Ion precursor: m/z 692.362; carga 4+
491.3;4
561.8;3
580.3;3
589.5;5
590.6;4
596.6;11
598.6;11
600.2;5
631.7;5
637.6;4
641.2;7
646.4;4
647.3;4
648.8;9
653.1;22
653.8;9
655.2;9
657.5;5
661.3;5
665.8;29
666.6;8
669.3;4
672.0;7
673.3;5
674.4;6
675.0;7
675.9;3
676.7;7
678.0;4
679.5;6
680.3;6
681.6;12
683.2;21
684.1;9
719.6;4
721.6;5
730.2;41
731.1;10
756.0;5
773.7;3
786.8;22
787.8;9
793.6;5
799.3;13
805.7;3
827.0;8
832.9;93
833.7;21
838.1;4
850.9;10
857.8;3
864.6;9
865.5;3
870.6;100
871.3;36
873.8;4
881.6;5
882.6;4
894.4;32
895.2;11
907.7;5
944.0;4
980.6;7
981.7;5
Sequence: SAITEEHIVSQLEGNTVQQALENKK
Reliability: 90%
Monoisotopic mass: 2765.4196 Da
Explained intensity: 24%
Bond coverage: 6 of 24
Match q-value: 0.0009
Measured neutral mass: 2765.419 Da
Order taken from the database: S1-I8, G14-K25
Peak identities: y(16)^3 (596.6) | b(11)^2 (598.6) | b(12)^2 (655.2) | y(12)^2 (665.8) | y(13)^2 (730.2) | y(14)^2 (786.8) | y(15)^2 (850.9) | b(8) (881.6) | y(16)^2 (894.4) | b(9) (980.6) | b(9) iso1 (981.7)

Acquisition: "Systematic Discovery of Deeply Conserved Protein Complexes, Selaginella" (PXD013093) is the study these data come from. Species of origin: Selaginella moellendorffii. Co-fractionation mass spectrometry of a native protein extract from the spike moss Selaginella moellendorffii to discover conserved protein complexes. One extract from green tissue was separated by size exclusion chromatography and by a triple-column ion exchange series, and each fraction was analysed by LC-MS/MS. Recorded for this sample: run type: fraction series; material: green tissue; extract: native protein extract, size exclusion chromatography; fraction: SEC fraction 12. Proteolysis: trypsin. Measured on Orbitrap Fusion Lumos. Low-resolution MS/MS; allow 0.5 m/z on fragment masses.